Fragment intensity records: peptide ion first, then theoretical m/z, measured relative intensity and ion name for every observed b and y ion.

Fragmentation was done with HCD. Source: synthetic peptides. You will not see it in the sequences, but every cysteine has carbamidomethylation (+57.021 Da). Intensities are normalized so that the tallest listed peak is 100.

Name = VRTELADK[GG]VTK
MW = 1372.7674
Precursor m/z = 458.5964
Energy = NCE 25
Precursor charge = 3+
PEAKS
147.113/22 [y1+]
243.637/10 [b4++]
248.160/39 [y2+]
256.177/4 [b2+]
295.187/7 [y4++]
300.179/9 [b5++]
335.698/10 [b6++]
347.229/26 [y3+]
352.701/16 [y5++]
357.224/2 [b3+]
388.219/22 [y6++]
393.211/4 [b7++]
444.761/6 [y7++]
486.267/97 [b4+]
514.280/15 [b8++]
563.814/10 [b9++]
589.367/28 [y4+]
599.351/100 [b5+]
614.338/11 [b10++]
637.857/3 [y10++]
670.388/32 [b6+]
704.394/83 [y5+]
775.431/43 [y6+]
785.415/17 [b7+]
888.515/3 [y7+]
1027.553/2 [b8+]

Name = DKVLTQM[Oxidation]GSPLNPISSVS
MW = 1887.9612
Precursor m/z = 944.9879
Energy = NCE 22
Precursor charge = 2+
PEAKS
106.050/5 [y1+]
205.118/11 [y2+]
244.129/15 [b2+]
379.182/27 [y4+]
456.282/35 [b4+]
557.329/13 [b5+]
589.319/100 [y6+]
650.832/31 [b12++]
685.388/16 [b6+]
699.358/39 [b13++]
703.362/26 [y7+]
755.900/69 [b14++]
799.416/61 [b15++]
832.423/15 [b7+]
842.932/37 [b16++]
889.445/11 [b8+]
892.467/74 [b17++]
913.499/58 [y9+]
976.477/66 [b9+]
1057.552/13 [y11+]
1186.614/35 [b11+]
1300.657/81 [b12+]
1510.793/8 [b14+]

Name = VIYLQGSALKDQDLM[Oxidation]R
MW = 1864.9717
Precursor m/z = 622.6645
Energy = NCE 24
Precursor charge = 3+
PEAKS
213.160/25 [b2+]
376.223/10 [b3+]
435.238/2 [y3+]
461.227/2 [y7++]
489.307/2 [b4+]
553.287/1 [y9++]
596.803/3 [y10++]
625.314/21 [y11++]
678.324/1 [y5+]
689.343/23 [y12++]
745.885/23 [y13++]
793.351/2 [y6+]
827.417/100 [y14++]
883.959/6 [y15++]
921.446/1 [y7+]

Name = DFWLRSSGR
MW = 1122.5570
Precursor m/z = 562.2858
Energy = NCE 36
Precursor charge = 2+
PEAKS
175.119/10 [y1+]
232.140/2 [y2+]
263.103/5 [b2+]
281.656/1 [y5++]
319.172/3 [y3+]
338.198/2 [y6++]
406.204/17 [y4+]
431.238/6 [y7++]
449.182/7 [b3+]
504.772/100 [y8++]
675.390/1 [y6+]
718.367/3 [b5+]
892.431/1 [b7+]
949.453/4 [b8+]

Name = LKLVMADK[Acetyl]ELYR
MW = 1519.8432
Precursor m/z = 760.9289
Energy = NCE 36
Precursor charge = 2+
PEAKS
175.119/17 [y1+]
242.186/31 [b2+]
338.182/3 [y2+]
355.270/25 [b3+]
451.266/9 [y3+]
454.339/6 [b4+]
580.309/2 [y4+]
704.387/6 [y11++]
750.414/53 [y5+]
865.441/17 [y6+]
936.479/46 [y7+]
1067.519/100 [y8+]
1166.587/77 [y9+]
1279.672/84 [y10+]

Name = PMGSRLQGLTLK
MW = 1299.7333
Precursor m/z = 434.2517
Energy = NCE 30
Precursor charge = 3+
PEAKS
147.113/33 [y1+]
229.101/7 [b2+]
260.197/15 [y2+]
286.122/1 [b3+]
361.245/7 [y3+]
385.703/3 [b7++]
414.213/6 [b8++]
470.755/5 [b9++]
508.317/2 [y9++]
521.279/5 [b10++]
531.350/4 [y5+]
536.827/75 [y10++]
602.348/100 [y11++]
659.409/1 [y6+]
770.398/2 [b7+]
772.493/2 [y7+]
827.419/4 [b8+]
940.503/4 [b9+]
1041.551/4 [b10+]

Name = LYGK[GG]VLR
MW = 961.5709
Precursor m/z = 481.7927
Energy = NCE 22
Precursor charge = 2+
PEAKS
175.119/7 [y1+]
277.155/28 [b2+]
288.203/5 [y2+]
334.176/3 [b3+]
343.719/11 [y5++]
387.271/7 [y3+]
425.251/27 [y6++]
576.314/5 [b4+]
629.409/5 [y4+]
675.382/4 [b5+]
686.431/100 [y5+]
788.466/7 [b6+]
849.494/19 [y6+]